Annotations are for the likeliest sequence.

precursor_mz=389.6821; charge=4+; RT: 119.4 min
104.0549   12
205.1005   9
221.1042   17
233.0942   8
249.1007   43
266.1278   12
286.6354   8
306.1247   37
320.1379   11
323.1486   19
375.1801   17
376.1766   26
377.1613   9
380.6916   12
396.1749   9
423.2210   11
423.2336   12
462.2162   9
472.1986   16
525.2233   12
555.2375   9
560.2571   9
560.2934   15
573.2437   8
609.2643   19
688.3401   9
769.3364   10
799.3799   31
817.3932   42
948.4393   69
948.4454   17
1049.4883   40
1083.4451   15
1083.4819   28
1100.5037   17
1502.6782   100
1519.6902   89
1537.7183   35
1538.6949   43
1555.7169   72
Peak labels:
* 104.0549 = imm. M
* 249.1007 = b2-NH3
* 266.1278 = b2
* 306.1247 = b3-NH3
* 323.1486 = b3
* 423.2210 = y3
* 560.2571 = y9-NH3++
* 560.2934 = y4
* 688.3401 = y5
* 799.3799 = y6-H2O
* 817.3932 = y6
* 948.4393 = y7
* 1049.4883 = y8
* 1555.7169 = precursor
Rank 1: QHGPSTMEQHFEK
Probability: 99%
Close rivals: none
Calculated monoisotopic mass: 1554.6885 Da; Cleavages seen: 8 of 12; Measured neutral mass: 1554.699 Da

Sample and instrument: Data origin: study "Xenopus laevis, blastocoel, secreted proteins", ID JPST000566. In terms of species, the sample is from Xenopus laevis. Protein cleavage by trypsin.